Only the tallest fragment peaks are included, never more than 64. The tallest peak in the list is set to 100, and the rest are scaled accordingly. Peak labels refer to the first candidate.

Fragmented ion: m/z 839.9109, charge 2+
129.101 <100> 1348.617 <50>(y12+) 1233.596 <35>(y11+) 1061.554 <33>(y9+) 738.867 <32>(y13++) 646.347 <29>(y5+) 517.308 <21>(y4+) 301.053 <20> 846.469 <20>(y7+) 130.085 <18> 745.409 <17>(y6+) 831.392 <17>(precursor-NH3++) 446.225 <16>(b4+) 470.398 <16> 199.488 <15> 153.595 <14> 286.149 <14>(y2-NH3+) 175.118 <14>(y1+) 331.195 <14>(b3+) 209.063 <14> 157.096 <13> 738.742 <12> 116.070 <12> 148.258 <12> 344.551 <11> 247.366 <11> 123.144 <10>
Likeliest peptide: TTKDGDSQTVETLQR
ID confidence: 99%
Formula: C67H115N21O29 | Share of listed intensity explained: 53% | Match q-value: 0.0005 | Protein: Outer membrane lipoprotein BamD-like domain-containing protein (NITMOv2_2231, A0A0K2GDF4) | Position in protein: 159-173 | Protein's organism: Nitrospira moscoviensis | Measured neutral mass: 1677.807 Da

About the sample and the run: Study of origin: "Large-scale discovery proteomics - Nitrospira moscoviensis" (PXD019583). Organism(s): Nitrospira moscoviensis. Recorded for this sample: run type: fraction series; strain: M-1; genome: NZ_CP011801.1; material: cells; medium: NOB mineral salts medium with nitrite; setting: membrane bioreactor, steady state; extract: soluble protein fraction, high pH reversed-phase fractionated; fraction: high pH fraction 1. The digestion used trypsin. Data were collected on Q Exactive.